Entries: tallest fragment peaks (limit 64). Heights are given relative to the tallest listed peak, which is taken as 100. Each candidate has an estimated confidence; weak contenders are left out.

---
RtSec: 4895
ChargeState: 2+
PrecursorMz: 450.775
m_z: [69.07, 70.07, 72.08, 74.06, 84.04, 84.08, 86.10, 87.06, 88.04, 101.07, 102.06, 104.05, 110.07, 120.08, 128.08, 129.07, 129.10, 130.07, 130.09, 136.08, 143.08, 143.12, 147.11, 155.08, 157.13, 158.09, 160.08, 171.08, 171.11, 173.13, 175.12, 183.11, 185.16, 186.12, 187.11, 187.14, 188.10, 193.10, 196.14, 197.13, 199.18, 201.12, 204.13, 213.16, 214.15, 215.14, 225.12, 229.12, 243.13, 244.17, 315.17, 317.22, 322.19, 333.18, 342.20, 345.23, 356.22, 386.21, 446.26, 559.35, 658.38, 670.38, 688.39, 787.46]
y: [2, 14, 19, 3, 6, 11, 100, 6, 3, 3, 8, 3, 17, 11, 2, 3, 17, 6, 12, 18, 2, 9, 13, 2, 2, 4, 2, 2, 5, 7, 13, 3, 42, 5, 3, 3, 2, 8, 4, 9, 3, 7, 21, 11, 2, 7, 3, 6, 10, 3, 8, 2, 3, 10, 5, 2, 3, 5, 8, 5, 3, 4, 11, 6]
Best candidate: IVELLEGK
Probability correct: 0.99
Alternative assignments: none
Modified residues: none
Formula: C41H73N9O13
Calculated monoisotopic mass: 899.5328 Da
From protein: Glutathione-independent glyoxalase DJR-1.1 (djr-1.1, P90994)
Measured neutral mass: 899.535 Da
Fragment matches: y1 at 147.11; y2 at 204.13; y3 at 333.18; y4 at 446.26; y5 at 559.35; y6 at 688.39; y7 at 787.46; b2 at 213.16; b3 at 342.20; y1-H2O at 129.10; y1-NH3 at 130.09; y2-H2O at 186.12; y2-NH3 at 187.11; y3-H2O at 315.17; y6-H2O at 670.38; a2 at 185.16; internal VE-CO at 201.12; internal EL-CO at 215.14; internal EL-H2O at 225.12; internal VE at 229.12; internal EL at 243.13; internal ELL at 356.22; imm(V) at 72.08; imm(E-H2O) at 84.04; imm(K-NH3) at 84.08; imm(L/I) at 86.10; imm(E) at 102.06

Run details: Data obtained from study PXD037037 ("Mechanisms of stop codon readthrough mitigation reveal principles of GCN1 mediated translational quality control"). The study's record names Caenorhabditis elegans and Homo sapiens. Peptides were generated by digestion with trypsin. The instrument was Q Exactive HF, and the fragmentation method was HCD.